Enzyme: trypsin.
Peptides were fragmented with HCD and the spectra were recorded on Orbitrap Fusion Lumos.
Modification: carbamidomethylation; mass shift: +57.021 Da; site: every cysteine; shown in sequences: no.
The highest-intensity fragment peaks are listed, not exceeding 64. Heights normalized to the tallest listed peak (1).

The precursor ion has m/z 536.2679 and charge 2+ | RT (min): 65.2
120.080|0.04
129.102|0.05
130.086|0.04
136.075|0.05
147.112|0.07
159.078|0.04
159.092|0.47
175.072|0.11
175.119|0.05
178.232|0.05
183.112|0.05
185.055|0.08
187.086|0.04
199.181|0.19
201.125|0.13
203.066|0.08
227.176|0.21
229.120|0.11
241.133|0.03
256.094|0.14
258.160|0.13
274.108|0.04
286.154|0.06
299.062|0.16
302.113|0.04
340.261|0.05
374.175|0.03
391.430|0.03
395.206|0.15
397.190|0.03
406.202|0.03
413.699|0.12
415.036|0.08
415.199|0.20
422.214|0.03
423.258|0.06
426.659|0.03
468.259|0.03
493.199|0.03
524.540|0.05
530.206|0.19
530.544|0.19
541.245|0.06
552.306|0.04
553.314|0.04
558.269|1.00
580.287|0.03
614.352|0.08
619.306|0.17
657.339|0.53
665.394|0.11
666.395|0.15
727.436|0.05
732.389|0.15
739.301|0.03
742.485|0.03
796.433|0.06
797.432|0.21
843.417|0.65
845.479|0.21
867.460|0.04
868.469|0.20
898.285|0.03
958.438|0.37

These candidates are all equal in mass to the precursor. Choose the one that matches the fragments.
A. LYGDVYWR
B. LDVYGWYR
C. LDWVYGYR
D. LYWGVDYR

Answer: C, LDWVYGYR. How many b and y ions match? 2 for A, 5 for B, 9 for C and 2 for D.

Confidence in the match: 0.99
Interpreted peaks: imm Y = 136.075, imm W = 159.092, y_1 = 175.119, a_2 = 201.125, b_2 = 229.120, internal WV-CO = 258.160, internal WV = 286.154, internal DW = 302.113, y_3 = 395.206, b_3-H2O = 397.190, y_6-NH3++ = 413.699, b_3 = 415.199, y_6++ = 422.214, y_4-NH3 = 541.245, y_4 = 558.269, y_5 = 657.339, y_6 = 843.417, y_7 = 958.438